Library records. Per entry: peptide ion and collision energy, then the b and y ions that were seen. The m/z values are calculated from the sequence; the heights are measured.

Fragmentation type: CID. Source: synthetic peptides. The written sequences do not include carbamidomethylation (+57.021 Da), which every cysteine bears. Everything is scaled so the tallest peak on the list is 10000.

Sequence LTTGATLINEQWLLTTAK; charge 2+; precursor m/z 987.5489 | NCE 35
319.198 (600) <y_3> / 420.245 (1801) <y_4> / 444.245 (500) <b_5> / 533.329 (1600) <y_5> / 545.293 (400) <b_6> /
646.413 (1400) <y_6> / 658.377 (1000) <b_7> / 715.406 (200) <y_12 2+> / 765.930 (400) <y_13 2+> / 771.461 (1100) <b_8> /
801.448 (300) <y_14 2+> / 829.959 (300) <y_15 2+> / 832.493 (2100) <y_7> / 880.483 (1700) <y_16 2+> / 885.504 (600) <b_9> /
931.007 (800) <y_17 2+> / 960.551 (2200) <y_8> / 1014.547 (300) <b_10> / 1089.594 (2200) <y_9> / 1142.605 (400) <b_11> /
1203.637 (10000) <y_10> / 1316.721 (7100) <y_11> / 1328.684 (700) <b_12> / 1429.805 (2200) <y_12> / 1441.769 (700) <b_13> /
1530.853 (1801) <y_13> / 1554.853 (400) <b_14> / 1601.890 (300) <y_14> / 1655.900 (200) <b_15> / 1658.911 (200) <y_15>

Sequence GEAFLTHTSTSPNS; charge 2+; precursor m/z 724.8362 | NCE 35
258.108 (405) <b_3> / 317.146 (4324) <y_3> / 404.178 (1757) <y_4> / 405.177 (540) <b_4> / 429.211 (135) <b_8 2+> /
472.727 (405) <b_9 2+> / 505.225 (540) <y_5> / 518.261 (540) <b_5> / 522.751 (676) <y_10 2+> / 523.251 (405) <b_10 2+> /
566.767 (135) <b_11 2+> / 592.257 (1081) <y_6> / 596.286 (676) <y_11 2+> / 615.293 (676) <b_12 2+> / 619.309 (5811) <b_6> /
631.804 (540) <y_12 2+> / 672.315 (10000) <b_13 2+> / 693.305 (1487) <y_7> / 696.326 (4729) <y_13 2+> / 756.367 (540) <b_7> /
830.364 (811) <y_8> / 857.415 (676) <b_8> / 931.412 (1621) <y_9> / 944.447 (1216) <b_9> / 1044.496 (946) <y_10> /
1045.495 (3784) <b_10> / 1132.527 (9053) <b_11> / 1191.564 (405) <y_11>

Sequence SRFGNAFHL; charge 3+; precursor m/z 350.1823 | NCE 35
132.102 (600) <y_1> / 196.108 (200) <b_3 2+> / 208.618 (500) <y_3 2+> / 224.619 (600) <b_4 2+> / 244.140 (6201) <b_2> /
269.161 (3601) <y_2> / 281.640 (3501) <b_5 2+> / 301.158 (1300) <y_5 2+> / 317.159 (3601) <b_6 2+> / 329.669 (500) <y_6 2+> /
390.693 (300) <b_7 2+> / 391.209 (700) <b_3> / 403.203 (2700) <y_7 2+> / 416.229 (10000) <y_3> / 448.230 (2200) <b_4> /
459.222 (1300) <b_8 2+> / 487.266 (6802) <y_4> / 562.273 (1200) <b_5> / 601.309 (400) <y_5>

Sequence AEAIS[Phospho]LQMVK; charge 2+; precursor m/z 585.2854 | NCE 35
201.087 (5200) <b_2> / 246.181 (1100) <y_2> / 272.124 (5098) <b_3> / 377.222 (3201) <y_3> / 385.208 (2700) <b_4> /
393.185 (300) <y_6 2+> / 449.727 (400) <y_7 2+> / 485.246 (8198) <y_8 2+> / 505.280 (3000) <y_4> / 549.767 (900) <y_9 2+> /
552.207 (500) <b_5> / 618.364 (1200) <y_5> / 665.291 (300) <b_6> / 785.363 (10000) <y_6> / 793.349 (1500) <b_7> /
898.447 (3501) <y_7> / 924.390 (700) <b_8> / 969.484 (6099) <y_8> / 1023.458 (1801) <b_9>

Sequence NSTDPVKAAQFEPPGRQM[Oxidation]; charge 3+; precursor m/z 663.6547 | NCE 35
294.112 (200) <y_2> / 303.130 (500) <b_3> / 351.174 (5498) <y_6 2+> / 418.157 (400) <b_4> / 442.727 (100) <b_9 2+> /
489.229 (500) <y_8 2+> / 506.757 (600) <b_10 2+> / 507.234 (400) <y_4> / 553.258 (200) <y_9 2+> / 580.291 (1200) <b_11 2+> /
604.287 (1400) <y_5> / 614.278 (300) <b_6> / 644.812 (10000) <b_12 2+> / 693.338 (1000) <b_13 2+> / 701.340 (8901) <y_6> /
742.373 (200) <b_7> / 786.404 (1400) <y_14 2+> / 813.410 (100) <b_8> / 830.383 (600) <y_7> / 843.917 (1100) <y_15 2+> /
848.426 (1100) <b_16 2+> / 884.447 (300) <b_9> / 894.441 (1400) <y_16 2+> / 912.455 (400) <b_17 2+> / 977.451 (400) <y_8> /
1012.506 (600) <b_10> / 1159.574 (200) <b_11> / 1288.617 (2000) <b_12>

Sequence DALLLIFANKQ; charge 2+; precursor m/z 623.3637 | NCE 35
187.071 (200) <b_2> / 275.171 (900) <y_2> / 300.155 (1700) <b_3> / 389.214 (1899) <y_3> / 413.239 (2500) <b_4> /
460.251 (2300) <y_4> / 473.790 (200) <y_8 2+> / 526.324 (5098) <b_5> / 530.332 (400) <y_9 2+> / 550.329 (1801) <b_10 2+> /
607.320 (5400) <y_5> / 639.408 (5498) <b_6> / 720.404 (3701) <y_6> / 786.476 (3301) <b_7> / 833.488 (2800) <y_7> /
857.513 (3201) <b_8> / 946.572 (900) <y_8> / 971.556 (2000) <b_9> / 1099.651 (10000) <b_10>

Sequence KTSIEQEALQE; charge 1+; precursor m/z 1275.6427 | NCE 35
559.309 (500) <b_5> / 687.367 (700) <b_6> / 717.341 (400) <y_6> / 816.410 (2100) <b_7> / 846.384 (200) <y_7> /
887.447 (3101) <b_8> / 1000.531 (9302) <b_9> / 1128.589 (10000) <b_10> / 1147.548 (200) <y_10>

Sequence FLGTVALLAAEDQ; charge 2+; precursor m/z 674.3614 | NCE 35
262.103 (1700) <y_2> / 318.181 (100) <b_3> / 391.146 (1400) <y_3> / 419.229 (500) <b_4> / 462.183 (6299) <y_4> /
518.297 (1200) <b_5> / 533.220 (9800) <y_5> / 589.334 (1600) <b_6> / 646.304 (8398) <y_6> / 702.419 (4099) <b_7> /
759.388 (1600) <y_7> / 815.503 (10000) <b_8> / 830.425 (2300) <y_8> / 886.540 (8198) <b_9> / 929.494 (1000) <y_9> /
957.577 (2800) <b_10> / 1030.542 (200) <y_10> / 1086.619 (1700) <b_11> / 1087.563 (1500) <y_11> / 1200.647 (2400) <y_12> /
1201.646 (2700) <b_12>

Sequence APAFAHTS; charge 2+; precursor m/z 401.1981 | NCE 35
169.097 (1700) <b_2> / 207.098 (400) <y_2> / 240.134 (700) <b_3> / 298.153 (200) <b_6 2+> / 317.153 (600) <y_6 2+> /
344.156 (500) <y_3> / 348.677 (1700) <b_7 2+> / 365.680 (10000) <y_7 2+> / 387.203 (800) <b_4> / 415.194 (1000) <y_4> /
458.240 (200) <b_5> / 562.262 (1500) <y_5> / 595.299 (700) <b_6> / 633.299 (4099) <y_6> / 730.352 (300) <y_7>

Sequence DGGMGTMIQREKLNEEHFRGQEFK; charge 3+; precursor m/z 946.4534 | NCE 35
294.181 (1000) <y_2> / 524.770 (1000) <y_8 2+> / 589.291 (1000) <y_9 2+> / 608.304 (1000) <y_5> / 709.350 (1666) <b_13 2+> /
710.834 (1333) <y_11 2+> / 763.311 (333) <b_8> / 764.405 (1666) <y_6> / 766.371 (667) <b_14 2+> / 767.376 (2333) <y_12 2+> /
830.893 (333) <b_15 2+> / 831.423 (3332) <y_13 2+> / 895.945 (2333) <y_14 2+> / 911.473 (3000) <y_7> / 963.943 (1000) <b_17 2+> /
973.995 (667) <y_15 2+> / 1038.025 (1666) <y_16 2+> / 1047.471 (1000) <b_10> / 1048.532 (3332) <y_8> / 1094.567 (2333) <y_17 2+> /
1115.528 (1666) <b_19 2+> / 1160.087 (1000) <y_18 2+> / 1176.514 (2000) <b_11> / 1177.575 (2333) <y_9> / 1208.068 (667) <b_21 2+> /
1210.611 (333) <y_19 2+> / 1239.121 (3999) <y_20 2+> / 1272.590 (10000) <b_22 2+> / 1304.609 (1000) <b_12> / 1306.617 (667) <y_10> /
1346.124 (2333) <b_23 2+> / 1417.693 (667) <b_13> / 1420.660 (1333) <y_11> / 1531.736 (333) <b_14> / 1533.745 (667) <y_12> /
1660.778 (667) <b_15>

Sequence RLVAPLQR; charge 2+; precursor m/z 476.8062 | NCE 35
175.119 (6553) <y_1> / 269.179 (2413) <b_5 2+> / 270.192 (690) <b_2> / 303.178 (1379) <y_2> / 342.214 (1035) <y_6 2+> /
369.261 (1724) <b_3> / 398.756 (690) <y_7 2+> / 440.298 (8276) <b_4> / 513.314 (2413) <y_4> / 537.351 (1035) <b_5> /
584.352 (2759) <y_5> / 650.435 (7241) <b_6> / 683.420 (5171) <y_6> / 778.493 (10000) <b_7> / 796.504 (7930) <y_7>